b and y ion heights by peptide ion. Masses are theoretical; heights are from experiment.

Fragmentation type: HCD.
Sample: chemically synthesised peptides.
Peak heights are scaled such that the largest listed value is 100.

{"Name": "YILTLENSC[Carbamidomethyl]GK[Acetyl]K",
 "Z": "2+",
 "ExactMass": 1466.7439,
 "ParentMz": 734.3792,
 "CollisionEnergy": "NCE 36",
 "mz_values": [147.113, 277.155, 317.218, 374.240, 390.239, 491.286, 534.270, 621.302, 735.345, 864.388, 977.472, 1078.520, 1191.604],
 "intensity_values": [13.0, 100.0, 26.0, 39.0, 9.0, 6.0, 39.0, 45.0, 53.0, 60.0, 54.0, 66.0, 56.0],
 "ion": ["y1", "b2", "y2", "y3", "b3", "b4", "y4", "y5", "y6", "y7", "y8", "y9", "y10"]}

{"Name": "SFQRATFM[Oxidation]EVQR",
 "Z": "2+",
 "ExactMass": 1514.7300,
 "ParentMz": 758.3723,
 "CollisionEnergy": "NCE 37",
 "mz_values": [175.119, 235.108, 303.178, 363.166, 402.246, 519.267, 531.289, 590.305, 691.352, 825.392, 838.421, 926.440, 985.456, 997.477, 1114.499],
 "intensity_values": [100.0, 19.0, 17.0, 11.0, 42.0, 26.0, 18.0, 10.0, 15.0, 4.0, 18.0, 5.0, 5.0, 15.0, 11.0],
 "ion": ["y1", "b2", "y2", "b3", "y3", "b4", "y4", "b5", "b6", "y6", "b7", "y7", "b8", "y8", "b9"]}

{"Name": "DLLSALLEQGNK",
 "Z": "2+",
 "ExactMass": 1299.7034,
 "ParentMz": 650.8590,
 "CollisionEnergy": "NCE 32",
 "mz_values": [147.113, 229.118, 261.156, 318.177, 342.202, 446.236, 500.271, 575.278, 613.356, 688.362, 801.446, 872.484, 959.516, 1072.600],
 "intensity_values": [4.0, 100.0, 5.0, 16.0, 20.0, 20.0, 8.0, 27.0, 6.0, 34.0, 28.0, 24.0, 55.0, 13.0],
 "ion": ["y1", "b2", "y2", "y3", "b3", "y4", "b5", "y5", "b6", "y6", "y7", "y8", "y9", "y10"]}

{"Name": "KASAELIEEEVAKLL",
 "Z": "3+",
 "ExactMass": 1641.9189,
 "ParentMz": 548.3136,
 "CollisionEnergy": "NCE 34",
 "mz_values": [132.102, 200.139, 245.186, 272.197, 287.171, 300.671, 357.213, 358.208, 373.281, 421.735, 444.318, 486.256, 487.251, 543.386, 550.777, 600.335, 672.429, 713.419, 756.419, 801.472, 842.462, 930.514, 971.504, 1100.547, 1199.615, 1270.652],
 "intensity_values": [34.7, 54.1, 24.5, 6.1, 3.1, 2.0, 4.1, 4.1, 34.7, 3.1, 42.9, 2.0, 25.5, 23.5, 4.1, 100.0, 13.3, 41.8, 6.1, 10.2, 18.4, 9.2, 8.2, 9.2, 3.1, 3.1],
 "ion": ["y1", "b2", "y2", "y5++", "b3", "b6++", "b7++", "b4", "y3", "b8++", "y4", "b9++", "b5", "y5", "b10++", "b6", "y6", "b7", "b14++", "y7", "b8", "y8", "b9", "b10", "b11", "b12"]}

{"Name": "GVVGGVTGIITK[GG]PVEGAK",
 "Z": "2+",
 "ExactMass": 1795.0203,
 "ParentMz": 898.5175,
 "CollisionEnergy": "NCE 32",
 "mz_values": [147.113, 157.097, 256.166, 275.171, 313.187, 370.208, 404.214, 469.277, 528.806, 600.335, 627.346, 664.383, 740.430, 842.473, 943.521, 1056.605, 1169.689, 1226.710, 1327.758, 1426.826, 1483.848, 1540.869],
 "intensity_values": [4.0, 10.0, 4.0, 11.0, 8.0, 27.0, 11.0, 7.0, 3.0, 100.0, 4.0, 6.0, 7.0, 22.0, 47.0, 55.0, 14.0, 43.0, 51.0, 3.0, 4.0, 12.0],
 "ion": ["y1", "b2", "b3", "y3", "b4", "b5", "y4", "b6", "y9++", "y6", "b8", "y12++", "b9", "y7", "y8", "y9", "y10", "y11", "y12", "y13", "y14", "y15"]}

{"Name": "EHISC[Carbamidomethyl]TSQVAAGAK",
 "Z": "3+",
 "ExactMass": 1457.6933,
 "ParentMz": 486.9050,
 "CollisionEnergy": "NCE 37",
 "mz_values": [147.113, 218.150, 267.109, 275.171, 346.208, 380.193, 417.246, 467.225, 516.314, 627.255, 644.373, 728.303, 731.405],
 "intensity_values": [43.0, 19.0, 74.0, 54.0, 61.0, 64.0, 100.0, 32.0, 81.0, 15.0, 22.0, 10.0, 17.0],
 "ion": ["y1", "y2", "b2", "y3", "y4", "b3", "y5", "b4", "y6", "b5", "y7", "b6", "y8"]}

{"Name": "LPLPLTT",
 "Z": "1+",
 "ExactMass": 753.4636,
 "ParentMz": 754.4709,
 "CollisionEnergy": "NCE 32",
 "mz_values": [211.144, 221.113, 324.228, 334.197, 421.281, 431.250, 534.365, 544.334, 635.413, 641.387],
 "intensity_values": [83.0, 21.0, 20.0, 5.0, 20.0, 100.0, 11.0, 9.0, 6.0, 10.0],
 "ion": ["b2", "y2", "b3", "y3", "b4", "y4", "b5", "y5", "b6", "y6"]}